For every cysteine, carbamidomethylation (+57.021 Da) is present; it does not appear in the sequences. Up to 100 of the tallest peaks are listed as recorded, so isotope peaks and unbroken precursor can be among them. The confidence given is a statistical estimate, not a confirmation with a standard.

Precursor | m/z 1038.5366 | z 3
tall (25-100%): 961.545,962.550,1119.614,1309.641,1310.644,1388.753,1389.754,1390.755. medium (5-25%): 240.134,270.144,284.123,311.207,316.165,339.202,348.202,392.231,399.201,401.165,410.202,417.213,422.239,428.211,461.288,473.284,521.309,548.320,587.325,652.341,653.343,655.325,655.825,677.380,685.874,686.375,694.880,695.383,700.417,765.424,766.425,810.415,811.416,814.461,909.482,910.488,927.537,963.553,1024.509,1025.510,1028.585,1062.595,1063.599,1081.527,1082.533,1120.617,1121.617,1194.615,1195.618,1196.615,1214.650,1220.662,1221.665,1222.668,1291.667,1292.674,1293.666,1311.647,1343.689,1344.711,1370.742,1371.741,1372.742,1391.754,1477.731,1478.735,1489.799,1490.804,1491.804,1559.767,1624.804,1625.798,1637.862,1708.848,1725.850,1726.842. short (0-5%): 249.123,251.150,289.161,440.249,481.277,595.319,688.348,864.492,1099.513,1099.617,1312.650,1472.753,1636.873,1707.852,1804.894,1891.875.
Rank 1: PIHLSFDVDGLDPAFTPATGTPVLGGLSYR - confident
Modifications: none
Elemental formula: C143H217N35O43
Monoisotopic mass: 3112.5870 Da
Explained intensity: 82%
Cleavages seen: 21 of 29
Protein: Arginase-1 (Arg1, Q61176)
Location: 226-255
Organism: Mus musculus
Precursor neutral mass: 3112.588 Da
Annotated peaks:
249.123,internal FT
251.150,internal IH
270.144,internal TPA
284.123,internal DPA
289.161,y5-H2O++
316.165,internal PAF
348.202,b3
401.165,internal DGLD
417.213,internal PAFT
428.211,internal PATGT
461.288,b4
481.277,y9++
548.320,b5
595.319,y5
652.341,y6
653.343,y6 M+1
655.325,b12++
655.825,b12++ M+1
677.380,b6-H2O
685.874,y14-H2O++
686.375,y14-H2O++ M+1
694.880,y14++
695.383,b6
765.424,y7
766.425,y7 M+1
810.415,b7
811.416,b7 M+1
864.492,y8
909.482,b8
910.488,b8 M+1
961.545,y9
962.550,y9 M+1
963.553,y9 M+2
1024.509,b9
1025.510,b9 M+1
1062.595,y10
1063.599,y10 M+1
1081.527,b10
1082.533,b10 M+1
1119.614,y11
1120.617,y11 M+1
1121.617,y11 M+2
1194.615,b11
1195.618,b11 M+1
1196.615,b11 M+2
1220.662,y12
1221.665,y12 M+1
1222.668,y12 M+2
1309.641,b12
1310.644,b12 M+1
1311.647,b12 M+2
1312.650,b12 M+3
1370.742,y14-H2O
1371.741,y14-H2O M+1
1372.742,y14-H2O M+2
1388.753,y14
1389.754,y14 M+1
1390.755,y14 M+2
1391.754,y14 M+3
1477.731,b14
1478.735,b14 M+1
1489.799,y15
1490.804,y15 M+1
1491.804,y15 M+2
1624.804,b15
1625.798,b15 M+1
1636.873,y16
1637.862,y16 M+1
1725.850,b16
1726.842,b16 M+1
1804.894,b17-H2O

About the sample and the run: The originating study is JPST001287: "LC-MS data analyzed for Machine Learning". Taxonomy: Mus musculus. Protease: trypsin. Instrument used: Q Exactive.